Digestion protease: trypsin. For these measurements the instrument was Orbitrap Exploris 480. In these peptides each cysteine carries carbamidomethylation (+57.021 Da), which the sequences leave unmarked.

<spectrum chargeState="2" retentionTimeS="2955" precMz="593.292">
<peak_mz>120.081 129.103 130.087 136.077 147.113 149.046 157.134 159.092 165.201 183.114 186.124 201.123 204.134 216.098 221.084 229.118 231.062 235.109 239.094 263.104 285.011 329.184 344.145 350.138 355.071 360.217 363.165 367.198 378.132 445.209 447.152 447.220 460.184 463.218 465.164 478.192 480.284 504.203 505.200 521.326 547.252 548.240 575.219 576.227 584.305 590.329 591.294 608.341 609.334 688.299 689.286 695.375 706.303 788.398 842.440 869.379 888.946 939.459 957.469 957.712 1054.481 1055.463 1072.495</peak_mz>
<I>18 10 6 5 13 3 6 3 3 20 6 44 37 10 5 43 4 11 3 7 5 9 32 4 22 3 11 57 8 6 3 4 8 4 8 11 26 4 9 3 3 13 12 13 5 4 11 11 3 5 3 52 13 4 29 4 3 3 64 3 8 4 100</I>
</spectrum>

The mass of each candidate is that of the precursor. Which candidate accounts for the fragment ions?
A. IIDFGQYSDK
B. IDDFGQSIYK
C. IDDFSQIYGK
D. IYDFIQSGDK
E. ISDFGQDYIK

IDDFSQIYGK, candidate C. Per candidate, the matched b and y ions number 2 for A, 8 for B, 12 for C, 2 for D and 4 for E.

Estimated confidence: secure
Assigned peaks: y1 at 147.113, y2 at 204.134, y3 at 367.198, y4 at 480.284, y5 at 608.341, y6 at 695.375, y7 at 842.440, y8 at 957.469, y9 at 1072.495, b2 at 229.118, b3 at 344.145, b6 at 706.303, y1-H2O at 129.103, y1-NH3 at 130.087, y2-H2O at 186.124, y8-H2O at 939.459, y9-H2O at 1054.481, y9-NH3 at 1055.463, b6-H2O at 688.299, a2 at 201.123, int SQ at 216.098, int DD at 231.062, int FS at 235.109, int DF at 263.104, int SQI at 329.184, int FSQ at 363.165, int DDF at 378.132, int DDFS at 465.164, int DFSQ at 478.192, imm(F) at 120.081, imm(Y) at 136.077